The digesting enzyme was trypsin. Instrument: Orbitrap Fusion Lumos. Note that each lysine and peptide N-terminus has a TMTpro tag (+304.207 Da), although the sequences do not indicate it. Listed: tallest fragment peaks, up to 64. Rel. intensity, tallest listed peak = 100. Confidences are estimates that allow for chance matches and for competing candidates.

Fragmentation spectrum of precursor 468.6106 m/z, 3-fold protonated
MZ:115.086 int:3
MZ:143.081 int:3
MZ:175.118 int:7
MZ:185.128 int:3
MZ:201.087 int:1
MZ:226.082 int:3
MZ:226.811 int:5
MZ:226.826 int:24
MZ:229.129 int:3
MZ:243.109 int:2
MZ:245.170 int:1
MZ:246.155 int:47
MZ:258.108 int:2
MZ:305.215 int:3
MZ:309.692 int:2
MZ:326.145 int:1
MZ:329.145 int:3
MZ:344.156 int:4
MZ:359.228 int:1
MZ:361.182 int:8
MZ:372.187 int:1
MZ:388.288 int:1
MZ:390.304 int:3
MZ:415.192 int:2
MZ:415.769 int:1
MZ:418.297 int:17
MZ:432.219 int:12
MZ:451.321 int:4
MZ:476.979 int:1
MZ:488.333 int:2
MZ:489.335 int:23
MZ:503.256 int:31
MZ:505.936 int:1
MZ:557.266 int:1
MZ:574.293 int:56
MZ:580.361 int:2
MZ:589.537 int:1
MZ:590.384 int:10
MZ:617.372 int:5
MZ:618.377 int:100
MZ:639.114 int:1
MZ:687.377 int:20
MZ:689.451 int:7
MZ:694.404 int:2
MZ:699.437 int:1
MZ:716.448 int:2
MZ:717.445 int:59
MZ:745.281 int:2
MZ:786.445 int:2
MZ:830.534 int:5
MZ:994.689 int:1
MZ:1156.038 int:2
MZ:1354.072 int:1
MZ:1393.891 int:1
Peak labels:
175.12  y(1)
246.16  y(2)
361.18  y(3)
432.22  y(4)
503.26  y(5)
574.29  y(6)
687.38  y(7)
786.45  y(8)
418.30  b(1)
489.34  b(2)
618.38  b(3)
717.45  b(4)
830.53  b(5)
229.13  y(2)-NH3
344.16  y(3)-NH3
415.19  y(4)-NH3
557.27  y(6)-NH3
699.44  b(4)-H2O
390.30  a(1)
590.38  a(3)
689.45  a(4)
115.09  int AA-CO
143.08  int AA
185.13  int LA
201.09  int AE
258.11  int AAN[+0.9840]
329.15  int AAAN[+0.9840]
305.22  tag ion
Ranked matches:
#1 LAEVLAAAN[+0.9840]AR, probability 0.99
Modified residues: deamidation on N9; Formula: C55[13C]7H107N15[15N]2O19; Share of listed intensity explained: 86%; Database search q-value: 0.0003; Observed mass: 1402.810 Da